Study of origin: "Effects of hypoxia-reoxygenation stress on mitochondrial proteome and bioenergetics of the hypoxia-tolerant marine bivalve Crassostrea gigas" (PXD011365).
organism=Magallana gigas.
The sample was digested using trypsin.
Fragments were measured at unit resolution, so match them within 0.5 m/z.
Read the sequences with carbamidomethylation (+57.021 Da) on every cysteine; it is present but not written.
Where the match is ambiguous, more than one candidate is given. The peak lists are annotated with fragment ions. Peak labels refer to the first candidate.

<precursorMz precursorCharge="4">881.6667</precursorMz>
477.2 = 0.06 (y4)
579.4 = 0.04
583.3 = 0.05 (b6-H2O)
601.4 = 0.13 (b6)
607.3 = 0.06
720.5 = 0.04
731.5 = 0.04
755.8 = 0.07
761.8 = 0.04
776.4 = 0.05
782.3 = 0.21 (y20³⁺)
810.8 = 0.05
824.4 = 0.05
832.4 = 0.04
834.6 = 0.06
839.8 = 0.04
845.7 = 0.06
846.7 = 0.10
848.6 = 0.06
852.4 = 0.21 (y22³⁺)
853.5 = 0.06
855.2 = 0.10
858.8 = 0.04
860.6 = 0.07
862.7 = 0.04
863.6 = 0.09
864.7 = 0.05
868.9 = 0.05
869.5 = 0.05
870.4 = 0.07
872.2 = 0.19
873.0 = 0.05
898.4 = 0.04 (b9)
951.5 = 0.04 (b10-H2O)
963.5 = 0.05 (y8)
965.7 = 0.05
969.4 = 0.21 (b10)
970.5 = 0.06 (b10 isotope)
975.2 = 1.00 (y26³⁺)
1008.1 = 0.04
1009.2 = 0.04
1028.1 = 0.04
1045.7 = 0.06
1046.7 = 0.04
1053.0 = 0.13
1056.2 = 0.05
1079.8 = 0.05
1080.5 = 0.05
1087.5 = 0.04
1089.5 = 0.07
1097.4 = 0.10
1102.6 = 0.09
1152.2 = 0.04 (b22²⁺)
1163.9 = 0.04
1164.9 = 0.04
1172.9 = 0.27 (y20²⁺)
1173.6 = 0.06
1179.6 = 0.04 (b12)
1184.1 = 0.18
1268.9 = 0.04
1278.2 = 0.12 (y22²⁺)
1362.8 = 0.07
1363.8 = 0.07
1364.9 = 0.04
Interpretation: GTVEDVPSLAPLPGVQ(deam)KEPEEEEEEDELNESK [leaning, 70%]; alternatively GTVEDVPSLAPLPGVQKEPEEEEEEDELNESK isolated at M+1 [doubtful, 10%]
The 1 Da shift has two readings: isotope or deamidation.